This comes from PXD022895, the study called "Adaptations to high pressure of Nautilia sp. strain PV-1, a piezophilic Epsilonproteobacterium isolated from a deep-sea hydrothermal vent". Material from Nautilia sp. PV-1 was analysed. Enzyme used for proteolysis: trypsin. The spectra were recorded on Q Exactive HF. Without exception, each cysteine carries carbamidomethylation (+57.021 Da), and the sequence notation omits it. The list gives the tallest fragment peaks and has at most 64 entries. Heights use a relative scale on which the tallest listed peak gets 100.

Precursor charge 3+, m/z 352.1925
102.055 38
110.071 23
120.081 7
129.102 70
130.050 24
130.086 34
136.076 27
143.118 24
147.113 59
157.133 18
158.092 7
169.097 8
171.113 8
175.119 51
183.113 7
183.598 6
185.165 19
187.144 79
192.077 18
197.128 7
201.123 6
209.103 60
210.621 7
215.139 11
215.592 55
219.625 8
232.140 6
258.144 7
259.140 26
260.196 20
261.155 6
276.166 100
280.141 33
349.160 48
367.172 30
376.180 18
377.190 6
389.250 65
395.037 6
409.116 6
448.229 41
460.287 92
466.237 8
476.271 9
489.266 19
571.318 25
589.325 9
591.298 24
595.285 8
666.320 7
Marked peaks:
y1 +R	175.119
y2 +T	276.166
y3 +I	389.250
y4 +A	460.287
y5 +E	589.325
b2 +AH	209.103
b3 +A	280.141
b4 +S	367.172
b5 +V	466.237
b6 +E	595.285
b7 +A	666.320
y1-NH3	158.092
y2-NH3	259.140
y5-H2O	571.318
b4-H2O	349.160
b5-H2O	448.229
IT-CO internal	187.144
IT-H2O internal	197.128
IT internal	215.139
ASV internal	258.144
imm. E	102.055
imm. H	110.071
Match: AHASVEAITR
ID confidence: 0.99
Bond coverage: 8 of 9
Protein match: Phosphoglycerate kinase (pgk, B9L8C3)
Position in protein: 154-163
Observed mass: 1053.556 Da
Order not fixed by the main ion series: A1-H2